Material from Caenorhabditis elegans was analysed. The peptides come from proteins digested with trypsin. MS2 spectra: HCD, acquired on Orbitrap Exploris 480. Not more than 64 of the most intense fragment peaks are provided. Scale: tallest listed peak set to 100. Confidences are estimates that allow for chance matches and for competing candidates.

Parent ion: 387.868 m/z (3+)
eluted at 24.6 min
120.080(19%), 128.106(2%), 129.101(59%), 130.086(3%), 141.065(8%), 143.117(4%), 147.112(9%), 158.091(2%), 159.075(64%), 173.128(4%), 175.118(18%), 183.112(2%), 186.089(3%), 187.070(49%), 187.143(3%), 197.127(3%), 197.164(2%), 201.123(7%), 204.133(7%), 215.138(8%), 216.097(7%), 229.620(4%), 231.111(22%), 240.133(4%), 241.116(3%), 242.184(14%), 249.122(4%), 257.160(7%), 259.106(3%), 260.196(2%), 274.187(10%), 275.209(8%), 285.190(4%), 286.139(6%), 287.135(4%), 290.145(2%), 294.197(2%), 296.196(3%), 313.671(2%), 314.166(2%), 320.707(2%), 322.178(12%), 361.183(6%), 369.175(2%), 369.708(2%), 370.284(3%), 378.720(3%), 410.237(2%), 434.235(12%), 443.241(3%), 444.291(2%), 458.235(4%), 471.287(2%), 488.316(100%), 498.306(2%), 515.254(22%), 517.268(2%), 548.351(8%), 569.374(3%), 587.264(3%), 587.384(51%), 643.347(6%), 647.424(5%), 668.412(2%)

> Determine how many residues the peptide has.
10 residues.

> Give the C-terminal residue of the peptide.
It is arginine (R).

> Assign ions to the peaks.
| m/z | ion |
|---|---|
| 120.080 | imm(F) |
| 158.091 | y1-NH3 |
| 175.118 | y1 |
| 229.620 | y4^2 |
| 249.122 | a2 |
| 259.106 | b2-H2O |
| 290.145 | y2 |
| 322.178 | y6^2 |
| 361.183 | y3 |
| 378.720 | y7^2 |
| 434.235 | y8-H2O^2 |
| 443.241 | y8^2 |
| 458.235 | y4 |
| 515.254 | y5 |
| 643.347 | y6 |

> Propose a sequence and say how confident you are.
EFEIKGPADR
Est. probability: 0.99
Also possible: none

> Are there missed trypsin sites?
After K5; 1 in total.

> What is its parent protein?
Probable actin-related protein 2/3 complex subunit 3 (arx-5, Q9XWV3), residues 59 to 68.

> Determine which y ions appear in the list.
y1, y2, y3, y4, y5, y6, y7 and y8.

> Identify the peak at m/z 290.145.
Assignment for m/z 290.145: y2, i.e. the last 2 residues (DR), charge 1+.